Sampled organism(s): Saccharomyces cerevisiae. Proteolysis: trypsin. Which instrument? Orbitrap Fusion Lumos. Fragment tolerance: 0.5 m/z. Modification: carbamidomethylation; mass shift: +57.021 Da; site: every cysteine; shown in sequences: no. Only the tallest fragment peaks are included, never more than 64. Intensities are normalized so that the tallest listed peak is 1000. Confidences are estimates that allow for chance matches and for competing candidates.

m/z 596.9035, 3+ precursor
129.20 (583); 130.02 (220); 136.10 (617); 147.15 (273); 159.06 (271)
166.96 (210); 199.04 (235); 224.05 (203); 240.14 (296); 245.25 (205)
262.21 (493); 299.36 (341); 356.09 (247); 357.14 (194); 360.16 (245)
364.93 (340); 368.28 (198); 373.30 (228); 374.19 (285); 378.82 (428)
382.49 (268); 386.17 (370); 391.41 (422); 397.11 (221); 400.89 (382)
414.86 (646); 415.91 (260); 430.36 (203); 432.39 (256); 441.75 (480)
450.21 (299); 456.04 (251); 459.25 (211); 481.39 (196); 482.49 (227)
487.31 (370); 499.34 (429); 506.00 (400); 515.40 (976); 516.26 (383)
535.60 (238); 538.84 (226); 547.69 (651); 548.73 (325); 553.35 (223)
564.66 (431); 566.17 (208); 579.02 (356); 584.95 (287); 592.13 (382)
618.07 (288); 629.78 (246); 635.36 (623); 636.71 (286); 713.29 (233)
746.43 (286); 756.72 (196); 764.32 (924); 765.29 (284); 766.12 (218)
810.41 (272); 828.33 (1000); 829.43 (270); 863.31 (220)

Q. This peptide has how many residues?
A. The peptide has 15 residues.

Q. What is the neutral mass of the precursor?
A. By the relation M = (m/z − 1.00728) × 3, M is 1787.689 Da.

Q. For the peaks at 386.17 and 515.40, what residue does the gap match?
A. It works out to 129.23, which fits glutamate (E) (residue mass 129.04).

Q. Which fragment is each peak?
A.
m/z 147.15: y1 +K
m/z 262.21: y2 +D
m/z 391.41: y3 +E
m/z 635.36: y5 +ED
m/z 863.31: y7 +VE
m/z 432.39: y7^2
m/z 299.36: b3 +RAA
m/z 386.17: b4 +S
m/z 515.40: b5 +E
m/z 373.30: y3-H2O
m/z 374.19: y3-NH3
m/z 368.28: b4-H2O
m/z 414.86: b8-H3PO4^2
m/z 129.20: a1 or y1-H2O
m/z 764.32: y6 or b13^2
m/z 564.66: p-H3PO4^3
m/z 516.26: b5+i

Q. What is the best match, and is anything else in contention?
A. RAASEES[Phospho]DVEEDEDK
How sure: probable
Also possible: none

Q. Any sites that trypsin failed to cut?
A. 1, located after R1.

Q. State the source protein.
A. Ribosome biogenesis protein ERB1 (ERB1, Q04660), residues 17 to 31.

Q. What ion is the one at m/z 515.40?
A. m/z 515.40, ion b5, the first 5 residues (RAASE), charge 1+.

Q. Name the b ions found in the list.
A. b3, b4 and b5.